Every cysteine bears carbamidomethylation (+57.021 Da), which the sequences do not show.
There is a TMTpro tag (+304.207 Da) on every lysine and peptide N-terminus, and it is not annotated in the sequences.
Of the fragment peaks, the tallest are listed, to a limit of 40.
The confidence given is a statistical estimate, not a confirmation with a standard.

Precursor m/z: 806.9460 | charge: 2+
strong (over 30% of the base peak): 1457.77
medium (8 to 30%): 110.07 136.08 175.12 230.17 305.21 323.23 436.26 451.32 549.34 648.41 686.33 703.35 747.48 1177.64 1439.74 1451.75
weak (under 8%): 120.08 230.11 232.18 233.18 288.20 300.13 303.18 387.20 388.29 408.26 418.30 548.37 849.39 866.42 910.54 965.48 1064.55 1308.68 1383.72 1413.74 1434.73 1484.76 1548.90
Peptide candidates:
  MLVVYPW[Oxidation]TQR [55%]
  MLVVYP[Oxidation]WTQR [20%]
  anything else [25%]
Precursor neutral mass: 1611.877 Da
Fragment assignments (top candidate):
- 136.08: Imm-Y
- 175.12: y1
- 303.18: y2
- 305.21: intact tag
- 387.20: y3-NH3
- 408.26: a1
- 436.26: b1
- 549.34: b2
- 648.41: b3
- 686.33: y5-NH3
- 703.35: y5
- 747.48: b4
- 849.39: y6-NH3
- 866.42: y6
- 910.54: b5
- 965.48: y7
- 1064.55: y8
- 1177.64: y9

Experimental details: Taxon: Python bivittatus. Recorded for this sample: material: heart ventricle tissue; mixed: pooled feeding timepoints (TMT multiplex). Digestion: trypsin. Instrument for these spectra: Q Exactive HF-X. These are deconvoluted peaks, so an ion of higher charge, the precursor included, can appear at its 1+ m/z.